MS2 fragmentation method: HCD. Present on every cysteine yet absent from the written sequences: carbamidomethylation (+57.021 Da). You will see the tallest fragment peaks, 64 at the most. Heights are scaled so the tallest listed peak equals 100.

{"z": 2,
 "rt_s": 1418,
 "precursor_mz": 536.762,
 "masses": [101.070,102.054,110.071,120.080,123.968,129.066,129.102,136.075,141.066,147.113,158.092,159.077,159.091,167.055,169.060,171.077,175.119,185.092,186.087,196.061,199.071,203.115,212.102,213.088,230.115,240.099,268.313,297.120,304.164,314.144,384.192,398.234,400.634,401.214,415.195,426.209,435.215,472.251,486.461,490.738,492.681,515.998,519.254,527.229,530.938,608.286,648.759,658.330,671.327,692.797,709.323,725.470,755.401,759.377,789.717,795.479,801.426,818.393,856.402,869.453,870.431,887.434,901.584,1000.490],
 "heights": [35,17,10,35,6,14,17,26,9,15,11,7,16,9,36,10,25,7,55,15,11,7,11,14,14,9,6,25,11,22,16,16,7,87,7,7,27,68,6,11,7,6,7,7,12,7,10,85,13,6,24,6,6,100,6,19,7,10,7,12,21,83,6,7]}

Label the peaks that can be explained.
175.119 = y1 +R, 304.164 = y2 +E, 401.214 = y3 +P, 472.251 = y4 +A, 658.330 = y5 +W, 759.377 = y6 +T, 887.434 = y7 +Q, 186.087 = b2 +GQ, 314.144 = b3 +Q, 415.195 = b4 +T, 384.192 = y3-NH3, 435.215 = y7-H2O 2+, 169.060 = b2-NH3, 297.120 = b3-NH3, 158.092 = a2, 212.102 = internal QT-H2O, 230.115 = internal QT, 101.070 = immonium Q, 102.054 = immonium E, 159.091 = immonium W

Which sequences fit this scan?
{"GQQTWAPER": "99%"}

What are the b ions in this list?
b2, b3 and b4.

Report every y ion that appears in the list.
y1, y2, y3, y4, y5, y6 and y7.